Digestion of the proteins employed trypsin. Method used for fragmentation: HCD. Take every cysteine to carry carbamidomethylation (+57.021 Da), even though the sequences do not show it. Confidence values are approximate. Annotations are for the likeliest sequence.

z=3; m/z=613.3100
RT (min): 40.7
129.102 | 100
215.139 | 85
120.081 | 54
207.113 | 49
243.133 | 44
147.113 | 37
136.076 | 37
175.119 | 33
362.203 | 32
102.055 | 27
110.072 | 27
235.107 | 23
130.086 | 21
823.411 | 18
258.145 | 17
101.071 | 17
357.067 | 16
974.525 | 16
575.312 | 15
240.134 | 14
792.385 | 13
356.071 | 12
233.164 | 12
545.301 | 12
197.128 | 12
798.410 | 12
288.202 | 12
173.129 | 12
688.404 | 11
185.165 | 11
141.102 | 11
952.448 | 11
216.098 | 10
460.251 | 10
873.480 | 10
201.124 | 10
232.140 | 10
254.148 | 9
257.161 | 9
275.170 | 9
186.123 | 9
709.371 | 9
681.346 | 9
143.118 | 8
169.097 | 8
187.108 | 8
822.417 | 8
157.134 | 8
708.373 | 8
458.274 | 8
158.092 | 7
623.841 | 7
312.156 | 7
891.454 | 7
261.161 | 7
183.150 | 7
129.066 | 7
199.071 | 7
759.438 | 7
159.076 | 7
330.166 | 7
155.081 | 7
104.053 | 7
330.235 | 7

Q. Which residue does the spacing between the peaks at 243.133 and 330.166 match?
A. gap=87.033; residue=serine (S); residue mass=87.032

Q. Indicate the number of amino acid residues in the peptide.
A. Residues: 17.

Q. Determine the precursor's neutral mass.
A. 1836.908 Da [(m/z − 1.00728) × 3].

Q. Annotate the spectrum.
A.
147.11: y1+ +K
275.17: y2+ +Q
362.20: y3+ +S
575.31: y5+ +NV
688.40: y6+ +L
759.44: y7+ +A
873.48: y8+ +N
974.53: y9+ +T
623.84: y12++ +GSK
681.35: y13++ +N(+0.98)
798.41: y15++ +SF
243.13: b2+ +LE
330.17: b3+ +S
129.10: y1-H2O+
130.09: y1-NH3+
257.16: y2-H2O+
258.15: y2-NH3+
312.16: b3-H2O+
215.14: a2+
101.07: Imm-Q
102.06: Imm-E
120.08: Imm-F

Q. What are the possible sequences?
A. LESFN(+0.98)GSKTNALNVSQK
Certainty: 90%

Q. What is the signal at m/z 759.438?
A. The peak at m/z 759.438 belongs to y7+, i.e. the last 7 residues (ALNVSQK), charge 1+.